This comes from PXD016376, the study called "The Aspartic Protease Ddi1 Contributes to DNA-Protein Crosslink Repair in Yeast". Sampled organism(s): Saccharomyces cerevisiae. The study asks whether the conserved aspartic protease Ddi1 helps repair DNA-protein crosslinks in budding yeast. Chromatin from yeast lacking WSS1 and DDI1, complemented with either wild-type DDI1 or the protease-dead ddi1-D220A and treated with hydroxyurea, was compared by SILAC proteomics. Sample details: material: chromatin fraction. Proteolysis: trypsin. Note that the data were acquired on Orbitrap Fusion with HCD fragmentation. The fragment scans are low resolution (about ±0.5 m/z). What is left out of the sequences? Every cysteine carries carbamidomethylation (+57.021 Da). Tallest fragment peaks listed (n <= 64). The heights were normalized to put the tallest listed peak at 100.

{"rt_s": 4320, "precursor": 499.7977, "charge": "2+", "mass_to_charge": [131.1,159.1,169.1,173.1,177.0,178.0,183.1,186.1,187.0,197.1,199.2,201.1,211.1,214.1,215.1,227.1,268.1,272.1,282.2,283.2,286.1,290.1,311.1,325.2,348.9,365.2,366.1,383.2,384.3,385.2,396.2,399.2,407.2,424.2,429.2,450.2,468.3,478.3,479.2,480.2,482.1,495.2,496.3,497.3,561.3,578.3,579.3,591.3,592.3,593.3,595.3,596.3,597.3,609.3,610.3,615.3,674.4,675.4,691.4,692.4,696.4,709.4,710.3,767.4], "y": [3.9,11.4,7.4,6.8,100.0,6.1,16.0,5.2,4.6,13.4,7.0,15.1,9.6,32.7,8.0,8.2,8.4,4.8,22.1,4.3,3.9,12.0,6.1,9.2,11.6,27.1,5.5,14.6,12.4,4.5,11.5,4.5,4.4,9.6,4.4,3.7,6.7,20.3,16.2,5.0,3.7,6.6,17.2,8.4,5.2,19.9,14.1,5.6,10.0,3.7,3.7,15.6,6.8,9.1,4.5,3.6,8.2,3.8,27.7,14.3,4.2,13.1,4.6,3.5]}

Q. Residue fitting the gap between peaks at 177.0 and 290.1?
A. Spacing 113.1 -> leucine or isoleucine (L/I), residue mass 113.1.

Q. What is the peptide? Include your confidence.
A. VNPIATILSA - confident, 99%

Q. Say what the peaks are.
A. 177.0: y2 | 290.1: y3 | 214.1: b2 | 311.1: b3 | 424.2: b4 | 495.2: b5 | 596.3: b6 | 709.4: b7 | 159.1: y2-H2O | 272.1: y3-H2O | 767.4: y8-H2O | 197.1: b2-NH3 | 407.2: b4-NH3 | 478.3: b5-NH3 | 578.3: b6-H2O | 691.4: b7-H2O | 186.1: a2 | 396.2: a4 | 597.3: b6 iso1 | 710.3: b7 iso1

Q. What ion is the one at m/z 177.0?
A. The m/z 177.0 peak is y2, meaning the last 2 residues (SA), charge 1+.

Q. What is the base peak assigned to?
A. m/z 177.0 is labelled y2, which refers to the last 2 residues (SA), charge 1+.